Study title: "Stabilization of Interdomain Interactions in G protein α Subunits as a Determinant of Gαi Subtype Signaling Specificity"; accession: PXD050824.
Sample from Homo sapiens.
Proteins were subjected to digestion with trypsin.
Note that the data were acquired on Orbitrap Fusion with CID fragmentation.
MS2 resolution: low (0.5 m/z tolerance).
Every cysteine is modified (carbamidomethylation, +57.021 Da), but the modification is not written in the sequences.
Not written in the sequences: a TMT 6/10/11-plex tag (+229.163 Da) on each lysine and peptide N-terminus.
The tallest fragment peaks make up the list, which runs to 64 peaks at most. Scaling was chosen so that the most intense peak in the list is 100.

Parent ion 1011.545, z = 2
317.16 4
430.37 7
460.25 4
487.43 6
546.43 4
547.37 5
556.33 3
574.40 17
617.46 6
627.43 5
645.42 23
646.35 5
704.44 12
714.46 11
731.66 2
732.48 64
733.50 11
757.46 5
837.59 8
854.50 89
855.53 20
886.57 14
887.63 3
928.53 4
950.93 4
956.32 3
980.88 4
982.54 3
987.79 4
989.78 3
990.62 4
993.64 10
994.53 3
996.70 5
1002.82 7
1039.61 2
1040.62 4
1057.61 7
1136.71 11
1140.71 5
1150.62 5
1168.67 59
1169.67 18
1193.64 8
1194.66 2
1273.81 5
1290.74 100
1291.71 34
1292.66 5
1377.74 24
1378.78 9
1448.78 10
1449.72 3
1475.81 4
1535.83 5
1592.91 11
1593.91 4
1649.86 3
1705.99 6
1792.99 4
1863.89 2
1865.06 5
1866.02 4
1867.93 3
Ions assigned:
  460.25 y4
  547.37 y5 +S
  757.46 y7 +PL
  854.50 y8 +P
  982.54 y9 +Q
  1039.61 y10 +G
  1136.71 y11 +P
  1193.64 y12 +G
  1290.74 y13 +P
  1377.74 y14 +S
  1448.78 y15 +A
  1535.83 y16 +S
  1592.91 y17 +G
  1705.99 y18 +L
  317.16 b1 +S
  430.37 b2 +L
  487.43 b3 +G
  574.40 b4 +S
  645.42 b5 +A
  732.48 b6 +S
  886.57 b8 +PG
  1040.62 b10 +PG
  1168.67 b11 +Q
  1475.81 b14 +PPL
  1649.86 b16 +SS
  837.59 y8-NH3
  556.33 b4-H2O
  627.43 b5-H2O
  714.46 b6-H2O
  1150.62 b11-H2O
  546.43 a4
  617.46 a5
  704.44 a6
  1140.71 a11
  1002.82 precursor-H2O++
  646.35 b5 13C
  733.50 b6 13C
  855.53 y8 13C
  887.63 b8 13C
  1169.67 b11 13C
  1194.66 y12 13C
  1291.71 y13 13C
  1378.78 y14 13C
  1449.72 y15 13C
  1593.91 y17 13C
Candidates, best first:
1) SLGSASPGPGQPPLSSPTR, probability 99%
Mods: only the fixed ones
Elemental formula: C84[13C]4H145N24[15N]O29
Monoisotopic mass: 2021.0745 Da
Bond coverage: 15 of 18
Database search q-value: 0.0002
From protein: Palmitoyltransferase ZDHHC5 (ZDHHC5, Q9C0B5)
Observed mass: 2021.075 Da